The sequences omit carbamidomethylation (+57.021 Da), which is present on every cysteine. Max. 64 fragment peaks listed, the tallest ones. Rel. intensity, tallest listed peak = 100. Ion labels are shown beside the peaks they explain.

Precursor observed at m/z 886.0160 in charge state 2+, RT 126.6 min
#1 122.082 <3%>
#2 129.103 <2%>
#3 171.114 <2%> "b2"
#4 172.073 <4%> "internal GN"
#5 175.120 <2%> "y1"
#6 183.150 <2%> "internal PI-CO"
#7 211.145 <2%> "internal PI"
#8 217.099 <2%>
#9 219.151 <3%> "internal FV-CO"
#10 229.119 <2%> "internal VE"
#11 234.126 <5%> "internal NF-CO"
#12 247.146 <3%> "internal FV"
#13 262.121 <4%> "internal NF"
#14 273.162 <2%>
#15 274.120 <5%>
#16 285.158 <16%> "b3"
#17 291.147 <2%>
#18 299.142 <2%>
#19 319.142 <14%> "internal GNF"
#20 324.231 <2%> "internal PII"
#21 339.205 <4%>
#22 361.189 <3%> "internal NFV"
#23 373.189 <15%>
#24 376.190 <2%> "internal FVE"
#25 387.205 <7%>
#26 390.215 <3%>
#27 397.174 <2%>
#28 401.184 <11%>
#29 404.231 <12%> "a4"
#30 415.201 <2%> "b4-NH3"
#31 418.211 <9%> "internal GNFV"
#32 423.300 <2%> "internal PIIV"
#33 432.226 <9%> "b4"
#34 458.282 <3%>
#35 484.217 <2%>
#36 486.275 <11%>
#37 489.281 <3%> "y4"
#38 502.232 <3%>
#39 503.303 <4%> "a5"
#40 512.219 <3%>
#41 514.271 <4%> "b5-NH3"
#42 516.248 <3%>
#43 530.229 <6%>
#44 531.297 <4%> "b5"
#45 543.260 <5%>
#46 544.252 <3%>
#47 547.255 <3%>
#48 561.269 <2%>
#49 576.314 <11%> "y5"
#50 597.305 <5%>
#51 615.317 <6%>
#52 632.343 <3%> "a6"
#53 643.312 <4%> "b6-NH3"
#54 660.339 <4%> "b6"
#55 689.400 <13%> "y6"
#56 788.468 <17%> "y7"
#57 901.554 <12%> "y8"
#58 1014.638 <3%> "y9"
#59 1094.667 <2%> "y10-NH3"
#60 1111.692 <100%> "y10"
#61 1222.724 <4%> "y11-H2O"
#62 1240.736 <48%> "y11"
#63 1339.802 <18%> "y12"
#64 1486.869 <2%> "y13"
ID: IGNFVEPIIVISNSLR
Confidence: almost certain, 99%
Modified residues: none | Elemental formula: C81H135N21O23 | Calculated monoisotopic mass: 1770.0040 Da | Error: +7.6 ppm | Bonds covered: 12 of 15 | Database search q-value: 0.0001 | Source protein: Secreted protein, putative (8041209, B7QH79) | Species: Ixodes scapularis | Neutral mass: 1770.017 Da

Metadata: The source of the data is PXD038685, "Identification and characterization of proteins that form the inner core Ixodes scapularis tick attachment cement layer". The study's record names Ixodes scapularis and Oryctolagus cuniculus. The sample: extract: urea protein extract, trypsin digest. The protease here was trypsin. Which instrument? Q Exactive HF.